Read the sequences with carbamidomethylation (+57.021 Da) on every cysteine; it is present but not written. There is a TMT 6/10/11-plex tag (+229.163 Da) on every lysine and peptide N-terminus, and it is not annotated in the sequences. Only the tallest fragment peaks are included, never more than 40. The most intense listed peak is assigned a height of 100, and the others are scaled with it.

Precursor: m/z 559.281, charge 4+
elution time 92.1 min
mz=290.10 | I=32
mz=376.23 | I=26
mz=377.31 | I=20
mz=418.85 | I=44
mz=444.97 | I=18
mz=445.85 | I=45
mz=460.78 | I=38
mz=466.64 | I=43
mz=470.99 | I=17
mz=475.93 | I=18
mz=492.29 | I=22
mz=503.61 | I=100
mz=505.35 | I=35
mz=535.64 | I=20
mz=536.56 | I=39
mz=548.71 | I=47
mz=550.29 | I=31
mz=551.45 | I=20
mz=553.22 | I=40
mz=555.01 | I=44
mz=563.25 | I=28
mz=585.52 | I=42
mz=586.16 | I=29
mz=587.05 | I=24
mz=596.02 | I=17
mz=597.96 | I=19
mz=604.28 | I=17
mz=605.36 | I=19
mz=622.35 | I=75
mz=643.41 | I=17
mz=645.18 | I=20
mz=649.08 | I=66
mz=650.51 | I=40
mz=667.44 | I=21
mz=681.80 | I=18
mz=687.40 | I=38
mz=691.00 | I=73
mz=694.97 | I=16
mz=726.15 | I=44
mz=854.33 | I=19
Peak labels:
b8++	622.35
b9++ or y11++	691.00
b14+++	649.08
b7++	548.71
precursor-H2O++++	555.01
y6	726.15
b15+++	687.40
y2	290.10
y5	563.25
b6++	492.29
y7 or b5	854.33
y4	475.93
Plausible peptides:
1. RPELEEIFHQYSGEDR [high]
Modified residues: only the fixed ones
Organism: Homo sapiens

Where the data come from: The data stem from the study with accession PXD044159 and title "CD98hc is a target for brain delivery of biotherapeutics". Source organism: Homo sapiens. The study engineers an Fc-based transport vehicle binding CD98hc (SLC3A2) to carry antibodies across the blood-brain barrier, and characterises its kinetics and biodistribution in knock-in mice and cynomolgus monkeys. These runs are TMT-multiplexed proteomics of isolated brain vessels (capillaries), likely used to profile membrane transporter targets such as CD98hc at the blood-brain barrier. The runs are two TMT sets, each split into 8 high-pH fractions. The protease here was trypsin. Fragmentation by CID; spectra measured on Orbitrap Fusion. Low-resolution MS/MS; allow 0.5 m/z on fragment masses.